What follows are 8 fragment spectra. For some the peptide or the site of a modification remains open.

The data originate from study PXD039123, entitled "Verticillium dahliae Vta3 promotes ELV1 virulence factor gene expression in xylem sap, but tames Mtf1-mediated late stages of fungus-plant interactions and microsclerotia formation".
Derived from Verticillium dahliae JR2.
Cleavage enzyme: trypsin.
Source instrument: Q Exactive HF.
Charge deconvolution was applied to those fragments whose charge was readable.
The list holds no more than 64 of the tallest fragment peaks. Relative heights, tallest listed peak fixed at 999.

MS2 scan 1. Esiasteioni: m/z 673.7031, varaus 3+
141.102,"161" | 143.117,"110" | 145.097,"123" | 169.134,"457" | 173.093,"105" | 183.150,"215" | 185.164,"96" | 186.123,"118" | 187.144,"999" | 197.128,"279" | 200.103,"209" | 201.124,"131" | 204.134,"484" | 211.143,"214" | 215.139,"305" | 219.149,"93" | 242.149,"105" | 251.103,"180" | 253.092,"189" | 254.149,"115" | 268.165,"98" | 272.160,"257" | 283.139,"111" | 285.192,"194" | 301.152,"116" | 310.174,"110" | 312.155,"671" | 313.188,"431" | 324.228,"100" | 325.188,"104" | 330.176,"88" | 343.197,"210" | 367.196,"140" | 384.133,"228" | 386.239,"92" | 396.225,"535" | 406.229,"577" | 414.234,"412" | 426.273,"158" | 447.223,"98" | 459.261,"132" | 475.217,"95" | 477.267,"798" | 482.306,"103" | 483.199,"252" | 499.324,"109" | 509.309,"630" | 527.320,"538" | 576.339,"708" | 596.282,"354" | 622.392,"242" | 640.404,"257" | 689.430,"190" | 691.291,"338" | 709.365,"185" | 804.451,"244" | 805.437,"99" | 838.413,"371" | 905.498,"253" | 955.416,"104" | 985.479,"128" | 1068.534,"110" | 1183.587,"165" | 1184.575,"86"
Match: none found

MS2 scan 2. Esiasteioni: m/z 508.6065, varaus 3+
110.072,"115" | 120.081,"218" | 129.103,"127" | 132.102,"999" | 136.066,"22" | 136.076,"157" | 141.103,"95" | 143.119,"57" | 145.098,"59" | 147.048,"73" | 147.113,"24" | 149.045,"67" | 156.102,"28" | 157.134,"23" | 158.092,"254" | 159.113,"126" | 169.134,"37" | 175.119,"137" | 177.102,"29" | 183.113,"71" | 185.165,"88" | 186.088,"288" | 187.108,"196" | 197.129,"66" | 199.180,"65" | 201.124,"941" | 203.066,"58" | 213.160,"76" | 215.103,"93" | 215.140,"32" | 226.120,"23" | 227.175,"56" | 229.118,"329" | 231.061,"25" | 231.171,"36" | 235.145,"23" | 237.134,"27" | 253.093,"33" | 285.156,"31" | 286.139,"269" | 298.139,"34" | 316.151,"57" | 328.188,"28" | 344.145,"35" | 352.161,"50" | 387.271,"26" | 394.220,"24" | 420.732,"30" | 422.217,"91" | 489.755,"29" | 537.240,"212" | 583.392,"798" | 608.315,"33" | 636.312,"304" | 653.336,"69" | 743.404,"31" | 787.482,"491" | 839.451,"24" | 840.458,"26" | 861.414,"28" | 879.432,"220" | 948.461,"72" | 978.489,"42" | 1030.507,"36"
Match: (+57.02)-GAVHDVKDVLDSVL [75%]
Assignments: immonium H (110.072), y1 (132.102), a2 (158.092), b2 (186.088), y2-H2O (213.160), y2 (231.171), b3 (285.156), internal LDS-H2O (298.139), internal LDS (316.151), internal DVL (328.188), internal VHD (352.161), a4 (394.220), b4 (422.217), b9++ (489.755), b5 (537.240), a6 (608.315), b6 (636.312), b8 (879.432)

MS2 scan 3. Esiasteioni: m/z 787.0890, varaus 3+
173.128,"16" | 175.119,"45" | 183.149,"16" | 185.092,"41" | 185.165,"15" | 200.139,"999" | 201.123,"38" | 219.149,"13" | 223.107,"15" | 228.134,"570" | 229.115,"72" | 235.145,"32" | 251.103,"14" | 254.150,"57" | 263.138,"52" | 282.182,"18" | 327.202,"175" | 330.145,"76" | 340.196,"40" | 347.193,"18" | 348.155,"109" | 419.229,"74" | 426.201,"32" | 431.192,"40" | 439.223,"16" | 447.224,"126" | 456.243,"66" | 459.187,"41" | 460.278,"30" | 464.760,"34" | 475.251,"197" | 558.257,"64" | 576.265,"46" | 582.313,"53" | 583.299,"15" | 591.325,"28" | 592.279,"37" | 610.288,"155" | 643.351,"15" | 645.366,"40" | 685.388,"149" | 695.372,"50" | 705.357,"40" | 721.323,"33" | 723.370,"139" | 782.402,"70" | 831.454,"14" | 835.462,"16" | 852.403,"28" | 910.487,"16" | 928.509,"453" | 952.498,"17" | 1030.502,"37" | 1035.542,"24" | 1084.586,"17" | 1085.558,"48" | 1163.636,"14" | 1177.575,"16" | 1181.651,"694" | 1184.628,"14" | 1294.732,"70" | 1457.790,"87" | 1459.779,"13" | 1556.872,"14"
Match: (+57.02)-GLVEPSYVYLPGVPGGKEIAEK [70%]
Assignments: internal PS (185.092), a2 (200.139), internal SY-CO (223.107), b2 (228.134), internal YV-CO (235.145), internal SY (251.103), internal PGV (254.150), internal YV (263.138), b3 (327.202), internal PSY-H2O (330.145), internal PGGK (340.196), y3 (347.193), internal PSY (348.155), internal YVY (426.201), internal PSYV (447.224), b4 (456.243), y4 (460.278), y9++ (464.760), y12++ (591.325), internal PSYVY (610.288), internal PSYVYL (723.370), y8 (831.454), y9-H2O (910.487), y9 (928.509), y18++ (952.498), y11 (1084.586), y12-H2O (1163.636), y12 (1181.651), y13 (1294.732), y14 (1457.790), y15 (1556.872)

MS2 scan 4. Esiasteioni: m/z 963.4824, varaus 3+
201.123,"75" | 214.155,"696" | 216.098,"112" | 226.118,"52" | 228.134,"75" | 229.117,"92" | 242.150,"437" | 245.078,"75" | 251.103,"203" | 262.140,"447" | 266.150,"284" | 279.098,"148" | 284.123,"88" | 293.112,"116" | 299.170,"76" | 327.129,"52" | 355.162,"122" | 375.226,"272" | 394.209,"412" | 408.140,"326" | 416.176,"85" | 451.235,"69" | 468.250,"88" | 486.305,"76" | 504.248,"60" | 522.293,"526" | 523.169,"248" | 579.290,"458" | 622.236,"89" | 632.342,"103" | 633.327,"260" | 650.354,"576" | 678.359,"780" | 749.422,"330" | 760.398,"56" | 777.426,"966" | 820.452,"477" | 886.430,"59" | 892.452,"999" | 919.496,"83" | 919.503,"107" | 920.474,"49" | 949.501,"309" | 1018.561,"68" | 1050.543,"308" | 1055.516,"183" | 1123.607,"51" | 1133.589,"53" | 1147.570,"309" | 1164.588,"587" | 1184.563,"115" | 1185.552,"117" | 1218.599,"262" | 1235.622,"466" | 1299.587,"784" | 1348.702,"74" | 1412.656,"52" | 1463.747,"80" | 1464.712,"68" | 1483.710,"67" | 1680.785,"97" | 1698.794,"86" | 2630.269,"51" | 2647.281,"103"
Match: (+57.02)-IAPPAQGQVVDYEDLANTEAVQFLDK [65%]
Assignments: internal DL-CO (201.123), a2 (214.155), internal NT (216.098), internal QV (228.134), internal DL (229.117), b2 (242.150), internal ED (245.078), internal DY-CO (251.103), y2 (262.140), internal APP (266.150), internal DY (279.098), internal YE (293.112), internal LAN (299.170), y3 (375.226), internal PPAQ (394.209), internal DYE (408.140), internal ANTE (416.176), internal QFLD (504.248), y4 (522.293), internal DYED (523.169), internal PPAQGQ (579.290), y5-H2O (632.342), y5-NH3 (633.327), y5 (650.354), y6 (749.422), y7 (820.452), b9 (919.496), y8 (949.501), b10 (1018.561), y9 (1050.543), b11 (1133.589), y10-NH3 (1147.570), y10 (1164.588), y11-NH3 (1218.599), y11 (1235.622), y12 (1348.702), y13 (1463.747), y24-NH3 (2630.269), y24 (2647.281)

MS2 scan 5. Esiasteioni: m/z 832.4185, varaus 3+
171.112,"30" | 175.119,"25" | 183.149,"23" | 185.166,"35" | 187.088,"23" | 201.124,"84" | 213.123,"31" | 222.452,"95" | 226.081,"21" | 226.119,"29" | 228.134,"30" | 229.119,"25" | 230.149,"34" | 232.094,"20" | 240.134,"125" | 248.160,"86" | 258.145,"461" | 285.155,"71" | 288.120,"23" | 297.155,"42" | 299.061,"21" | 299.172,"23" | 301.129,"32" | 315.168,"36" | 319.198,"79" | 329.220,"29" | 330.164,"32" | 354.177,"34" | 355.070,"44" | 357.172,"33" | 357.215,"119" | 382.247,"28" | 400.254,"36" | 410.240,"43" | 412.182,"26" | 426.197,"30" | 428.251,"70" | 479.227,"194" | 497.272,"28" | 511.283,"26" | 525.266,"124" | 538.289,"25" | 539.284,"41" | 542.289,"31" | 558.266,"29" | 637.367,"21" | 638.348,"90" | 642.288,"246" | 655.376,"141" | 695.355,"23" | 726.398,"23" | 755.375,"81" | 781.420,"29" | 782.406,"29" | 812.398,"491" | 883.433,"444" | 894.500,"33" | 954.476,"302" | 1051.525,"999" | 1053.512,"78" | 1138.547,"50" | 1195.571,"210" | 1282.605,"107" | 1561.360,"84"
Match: SGIVANLGSIGGWSGSPAAGLYC(+57.02)ATK as its M+1 isotope [99%]
Modified residues: carbamidomethylation on C23 | Theoretical neutral mass: 2493.2322 Da | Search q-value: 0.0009 | Species: Verticillium dahliae | Order taken from the database: S1-I3, G8-W13, T25-K26
Assignments: internal GI (171.112), internal SI (201.124), internal NL (228.134), a3 (230.149), internal SGS (232.094), b3-H2O (240.134), y2 (248.160), b3 (258.145), internal VAN (285.155), internal PAAG (297.155), internal ANL (299.172), internal GGW (301.129), internal GSIG (315.168), y3 (319.198), a4 (329.220), b4 (357.215), a5 (400.254), b5-H2O (410.240), b5 (428.251), y4 (479.227), b6-NH3 (525.266), b6 (542.289), b7-H2O (637.367), b7-NH3 (638.348), y5 (642.288), b7 (655.376), y6 (755.375), b9-H2O (781.420), b9-NH3 (782.406), y7 (812.398), y8 (883.433), b10-H2O (894.500), y9 (954.476), y10 (1051.525), y11 (1138.547), y12 (1195.571), y13 (1282.605)

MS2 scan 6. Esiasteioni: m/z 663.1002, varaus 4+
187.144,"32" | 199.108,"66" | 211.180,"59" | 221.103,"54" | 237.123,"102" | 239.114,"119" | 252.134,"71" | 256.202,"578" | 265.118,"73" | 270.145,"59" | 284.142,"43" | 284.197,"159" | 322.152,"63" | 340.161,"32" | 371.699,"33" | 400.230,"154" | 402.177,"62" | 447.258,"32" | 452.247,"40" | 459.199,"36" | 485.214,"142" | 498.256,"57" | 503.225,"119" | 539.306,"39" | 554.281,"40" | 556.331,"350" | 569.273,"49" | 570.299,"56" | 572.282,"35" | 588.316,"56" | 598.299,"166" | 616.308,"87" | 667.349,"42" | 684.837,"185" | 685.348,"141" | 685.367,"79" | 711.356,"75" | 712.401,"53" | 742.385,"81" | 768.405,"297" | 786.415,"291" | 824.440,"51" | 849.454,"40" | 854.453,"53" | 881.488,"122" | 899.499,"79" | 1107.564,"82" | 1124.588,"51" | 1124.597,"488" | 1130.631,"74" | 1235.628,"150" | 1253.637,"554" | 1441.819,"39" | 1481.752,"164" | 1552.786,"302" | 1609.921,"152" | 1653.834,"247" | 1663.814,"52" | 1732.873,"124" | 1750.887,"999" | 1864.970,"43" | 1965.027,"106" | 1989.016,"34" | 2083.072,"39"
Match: (+57.02)-ILYTHTIPTALDEPWLGDRPQR [75%]
Assignments: internal PT (199.108), internal TH-H2O (221.103), internal YT-CO (237.123), internal TH (239.114), internal PTA-H2O (252.134), a2 (256.202), internal YT (265.118), internal PTA (270.145), b2 (284.197), internal THT-H2O (322.152), internal THT (340.161), y3 (400.230), internal YTH (402.177), b3 (447.258), internal PTALD (498.256), internal YTHT (503.225), y4-NH3 (539.306), y4 (556.331), internal PWLGD (569.273), y11++ (684.837), b5 (685.367), y6-NH3 (711.356), b6-H2O (768.405), b6 (786.415), y7-NH3 (824.440), b7-H2O (881.488), b7 (899.499), y9-NH3 (1107.564), y9 (1124.597), y10-H2O (1235.628), y10 (1253.637), y12 (1481.752), y13 (1552.786), y14 (1653.834), y15-H2O (1732.873), y15 (1750.887), y17 (1965.027)

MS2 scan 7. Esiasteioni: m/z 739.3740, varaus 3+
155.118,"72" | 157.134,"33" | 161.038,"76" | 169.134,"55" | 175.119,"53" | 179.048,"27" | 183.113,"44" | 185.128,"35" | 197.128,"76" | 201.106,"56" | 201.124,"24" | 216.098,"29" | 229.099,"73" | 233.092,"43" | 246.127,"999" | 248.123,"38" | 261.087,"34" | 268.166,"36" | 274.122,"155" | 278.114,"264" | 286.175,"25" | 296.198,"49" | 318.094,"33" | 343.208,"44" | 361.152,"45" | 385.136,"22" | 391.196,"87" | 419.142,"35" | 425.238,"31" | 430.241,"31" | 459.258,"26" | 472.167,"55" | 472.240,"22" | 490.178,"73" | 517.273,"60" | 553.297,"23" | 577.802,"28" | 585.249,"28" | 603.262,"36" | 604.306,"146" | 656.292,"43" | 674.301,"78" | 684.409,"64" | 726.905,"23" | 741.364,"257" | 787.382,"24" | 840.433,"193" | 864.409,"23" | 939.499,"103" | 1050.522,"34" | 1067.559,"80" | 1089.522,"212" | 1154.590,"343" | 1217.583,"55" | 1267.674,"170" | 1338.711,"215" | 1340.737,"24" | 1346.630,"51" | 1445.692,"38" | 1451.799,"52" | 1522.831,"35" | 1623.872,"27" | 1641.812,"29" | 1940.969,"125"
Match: C(+57.02)ISDDTALAISQVVHSSSPAR as its M+2 isotope [90%]
Modified residues: carbamidomethylation on C1 | Theoretical neutral mass: 2213.0746 Da | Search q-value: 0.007 | Order taken from the database: C1-I2, P19-A20
Assignments: internal AL-CO (157.134), y1 (175.119), internal IS-H2O (183.113), internal AL (185.128), internal IS (201.124), internal SQ (216.098), a2 (246.127), internal TAL-H2O (268.166), b2 (274.122), internal TAL (286.175), internal SDD (318.094), y3 (343.208), b3 (361.152), internal SDDT (419.142), y4 (430.241), y5 (517.273), y11++ (577.802), y6 (604.306), y7 (741.364), y8 (840.433), y9 (939.499), y10 (1067.559), y11 (1154.590), y12 (1267.674), y13 (1338.711), y14 (1451.799), y15 (1522.831), y16 (1623.872), y19 (1940.969)

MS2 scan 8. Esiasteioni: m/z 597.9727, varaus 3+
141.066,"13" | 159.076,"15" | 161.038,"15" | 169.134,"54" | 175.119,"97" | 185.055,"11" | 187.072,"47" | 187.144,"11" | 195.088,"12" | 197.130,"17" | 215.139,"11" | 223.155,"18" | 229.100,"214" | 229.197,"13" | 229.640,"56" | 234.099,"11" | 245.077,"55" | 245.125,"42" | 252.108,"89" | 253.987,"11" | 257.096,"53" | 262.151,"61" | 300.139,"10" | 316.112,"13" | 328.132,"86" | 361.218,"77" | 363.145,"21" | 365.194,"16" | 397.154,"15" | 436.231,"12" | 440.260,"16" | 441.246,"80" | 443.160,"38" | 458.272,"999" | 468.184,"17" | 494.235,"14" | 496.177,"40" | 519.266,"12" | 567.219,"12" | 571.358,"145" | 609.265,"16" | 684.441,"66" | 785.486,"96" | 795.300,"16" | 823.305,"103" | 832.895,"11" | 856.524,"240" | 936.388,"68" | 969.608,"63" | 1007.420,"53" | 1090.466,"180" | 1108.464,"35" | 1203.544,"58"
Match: C(+39.99)LADEGGHIATLLPVSR [75%]
Assignments: internal AD-CO (159.076), internal PV-CO (169.134), y1 (175.119), internal AD (187.072), internal TL-CO (187.144), internal GH (195.088), internal PV (197.130), internal TL (215.139), a2 (229.100), y4++ (229.640), internal DE (245.077), y2-NH3 (245.125), internal GGH (252.108), b2 (257.096), y2 (262.151), a3 (300.139), internal ADE (316.112), b3 (328.132), y3 (361.218), internal GGHI (365.194), y4-H2O (440.260), y4-NH3 (441.246), b4 (443.160), y4 (458.272), y5 (571.358), y6 (684.441), y7 (785.486), b8 (823.305), y8 (856.524), b9 (936.388), y9 (969.608), b10 (1007.420), b11-H2O (1090.466), b11 (1108.464), b12-H2O (1203.544)